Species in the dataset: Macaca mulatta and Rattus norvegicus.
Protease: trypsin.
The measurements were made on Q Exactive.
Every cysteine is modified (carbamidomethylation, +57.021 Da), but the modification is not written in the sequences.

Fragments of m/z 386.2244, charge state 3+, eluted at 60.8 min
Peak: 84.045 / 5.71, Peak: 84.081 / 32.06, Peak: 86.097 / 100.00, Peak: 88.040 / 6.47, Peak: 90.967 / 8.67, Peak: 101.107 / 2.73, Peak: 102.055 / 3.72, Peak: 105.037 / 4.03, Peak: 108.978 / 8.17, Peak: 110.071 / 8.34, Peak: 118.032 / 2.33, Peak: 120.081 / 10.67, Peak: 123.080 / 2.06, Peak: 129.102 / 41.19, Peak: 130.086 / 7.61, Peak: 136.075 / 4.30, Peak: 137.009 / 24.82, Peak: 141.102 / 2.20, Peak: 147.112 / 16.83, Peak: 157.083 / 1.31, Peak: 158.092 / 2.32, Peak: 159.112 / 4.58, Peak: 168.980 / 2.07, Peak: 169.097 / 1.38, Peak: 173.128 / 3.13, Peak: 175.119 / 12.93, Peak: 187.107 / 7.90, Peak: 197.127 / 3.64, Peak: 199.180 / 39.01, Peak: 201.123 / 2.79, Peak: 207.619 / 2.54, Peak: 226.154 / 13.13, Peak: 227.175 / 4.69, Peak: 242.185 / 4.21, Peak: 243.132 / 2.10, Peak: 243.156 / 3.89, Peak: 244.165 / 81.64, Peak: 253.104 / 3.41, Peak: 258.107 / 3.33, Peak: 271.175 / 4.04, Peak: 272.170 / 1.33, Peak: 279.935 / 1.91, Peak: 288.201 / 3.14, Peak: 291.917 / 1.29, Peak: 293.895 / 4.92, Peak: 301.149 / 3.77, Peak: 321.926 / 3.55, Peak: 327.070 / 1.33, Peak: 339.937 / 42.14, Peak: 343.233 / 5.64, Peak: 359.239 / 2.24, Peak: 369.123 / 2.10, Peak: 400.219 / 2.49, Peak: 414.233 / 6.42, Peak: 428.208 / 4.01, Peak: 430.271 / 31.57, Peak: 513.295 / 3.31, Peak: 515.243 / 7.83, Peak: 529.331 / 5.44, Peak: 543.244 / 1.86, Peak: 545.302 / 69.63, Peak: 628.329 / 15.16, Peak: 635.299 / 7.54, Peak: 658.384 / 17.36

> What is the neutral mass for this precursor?
1155.651 Da, from (m/z − 1.00728) × 3.

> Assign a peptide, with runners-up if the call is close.
IKGDVDVSVPK
Probability correct: 0.99

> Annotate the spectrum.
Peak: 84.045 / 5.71 unassigned, Peak: 84.081 / 32.06 immonium K-NH3, Peak: 86.097 / 100.00 immonium L/I, Peak: 88.040 / 6.47 immonium D, Peak: 90.967 / 8.67 unassigned, Peak: 101.107 / 2.73 immonium K, Peak: 102.055 / 3.72 unassigned, Peak: 105.037 / 4.03 unassigned, Peak: 108.978 / 8.17 unassigned, Peak: 110.071 / 8.34 unassigned, Peak: 118.032 / 2.33 unassigned, Peak: 120.081 / 10.67 unassigned, Peak: 123.080 / 2.06 unassigned, Peak: 129.102 / 41.19 y1-H2O+, Peak: 130.086 / 7.61 y1-NH3+, Peak: 136.075 / 4.30 unassigned, Peak: 137.009 / 24.82 unassigned, Peak: 141.102 / 2.20 b3-H2O++, Peak: 147.112 / 16.83 y1+, Peak: 157.083 / 1.31 unassigned, Peak: 158.092 / 2.32 unassigned, Peak: 159.112 / 4.58 unassigned, Peak: 168.980 / 2.07 unassigned, Peak: 169.097 / 1.38 unassigned, Peak: 173.128 / 3.13 unassigned, Peak: 175.119 / 12.93 unassigned, Peak: 187.107 / 7.90 unassigned, Peak: 197.127 / 3.64 unassigned, Peak: 199.180 / 39.01 unassigned, Peak: 201.123 / 2.79 unassigned, Peak: 207.619 / 2.54 b4++, Peak: 226.154 / 13.13 y2-H2O+, Peak: 227.175 / 4.69 unassigned, Peak: 242.185 / 4.21 b2+, Peak: 243.132 / 2.10 unassigned, Peak: 243.156 / 3.89 unassigned, Peak: 244.165 / 81.64 y2+, Peak: 253.104 / 3.41 unassigned, Peak: 258.107 / 3.33 unassigned, Peak: 271.175 / 4.04 unassigned, Peak: 272.170 / 1.33 unassigned, Peak: 279.935 / 1.91 unassigned, Peak: 288.201 / 3.14 unassigned, Peak: 291.917 / 1.29 unassigned, Peak: 293.895 / 4.92 unassigned, Peak: 301.149 / 3.77 int. KGD, Peak: 321.926 / 3.55 unassigned, Peak: 327.070 / 1.33 unassigned, Peak: 339.937 / 42.14 unassigned, Peak: 343.233 / 5.64 y3+, Peak: 359.239 / 2.24 unassigned, Peak: 369.123 / 2.10 unassigned, Peak: 400.219 / 2.49 int. KGDV, Peak: 414.233 / 6.42 b4+, Peak: 428.208 / 4.01 unassigned, Peak: 430.271 / 31.57 y4+, Peak: 513.295 / 3.31 b5+, Peak: 515.243 / 7.83 unassigned, Peak: 529.331 / 5.44 y5+, Peak: 543.244 / 1.86 unassigned, Peak: 545.302 / 69.63 unassigned, Peak: 628.329 / 15.16 b6+, Peak: 635.299 / 7.54 unassigned, Peak: 658.384 / 17.36 unassigned

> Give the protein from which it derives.
AHNAK nucleoprotein (AHNAK, A0A5F7ZZ82, Macaca mulatta), residues 2086 to 2096; it is shared, with other genes numbering 1.

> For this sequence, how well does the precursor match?
Computed m/z 386.2239, giving +1.2 ppm error.

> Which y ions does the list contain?
y1, y2, y3, y4 and y5.

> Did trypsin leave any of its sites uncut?
Cleavage was missed after K2, for a total of 1.